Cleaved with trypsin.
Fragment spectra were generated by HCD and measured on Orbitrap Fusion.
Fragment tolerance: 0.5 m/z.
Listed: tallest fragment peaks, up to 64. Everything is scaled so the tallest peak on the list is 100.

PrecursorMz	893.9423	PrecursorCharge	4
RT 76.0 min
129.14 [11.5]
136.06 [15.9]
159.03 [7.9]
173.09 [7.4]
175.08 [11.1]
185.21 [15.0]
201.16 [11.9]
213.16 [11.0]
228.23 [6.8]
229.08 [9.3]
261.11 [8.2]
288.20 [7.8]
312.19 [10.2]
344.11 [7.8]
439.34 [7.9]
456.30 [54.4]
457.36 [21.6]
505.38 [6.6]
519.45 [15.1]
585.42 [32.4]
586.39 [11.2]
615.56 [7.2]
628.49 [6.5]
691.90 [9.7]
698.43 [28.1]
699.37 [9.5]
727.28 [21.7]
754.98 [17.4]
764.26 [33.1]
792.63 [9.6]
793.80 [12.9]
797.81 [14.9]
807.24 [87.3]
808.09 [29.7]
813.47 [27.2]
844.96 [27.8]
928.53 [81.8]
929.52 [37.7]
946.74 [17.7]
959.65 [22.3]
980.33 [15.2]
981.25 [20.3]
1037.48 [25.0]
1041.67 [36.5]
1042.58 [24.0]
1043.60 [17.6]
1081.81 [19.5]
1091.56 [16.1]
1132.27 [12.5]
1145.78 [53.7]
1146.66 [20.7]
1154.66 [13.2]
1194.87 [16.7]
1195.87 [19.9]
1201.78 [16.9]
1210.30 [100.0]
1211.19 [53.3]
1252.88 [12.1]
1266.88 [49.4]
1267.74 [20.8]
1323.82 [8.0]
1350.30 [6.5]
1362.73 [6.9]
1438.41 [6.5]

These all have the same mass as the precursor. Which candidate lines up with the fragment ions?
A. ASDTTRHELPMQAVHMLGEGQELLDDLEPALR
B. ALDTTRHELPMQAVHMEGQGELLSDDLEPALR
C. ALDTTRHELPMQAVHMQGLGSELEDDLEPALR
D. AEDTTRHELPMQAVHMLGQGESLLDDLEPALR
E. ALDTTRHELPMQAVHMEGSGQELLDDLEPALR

The peptide is ALDTTRHELPMQAVHMEGSGQELLDDLEPALR (E). Match counts for b and y ions: 21 for A, 17 for B, 18 for C, 20 for D and 24 for E.

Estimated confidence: 99%
Peak annotations:
b22^2+	1210.30
b22^3+ or y15^2+	807.24
y8	928.53
y4	456.30
b21^2+	1145.78
b23^2+	1266.88
y8 isotope	929.52
y9	1041.67
b21^3+	764.26
y5	585.42
y6	698.43
b23^3+	844.96
y7	813.47
b9	1037.48
y9 isotope	1042.58
y4 isotope	457.36
b17^2+	981.25
b20^2+ or y20-18^2+	1081.81
b9^2+	519.45
b2	185.21
y10	1154.66
b4^2+	201.16
y5 isotope	586.39
y1	175.08
y6 isotope	699.37
y4-17	439.34
y2	288.20
b26^2+	1438.41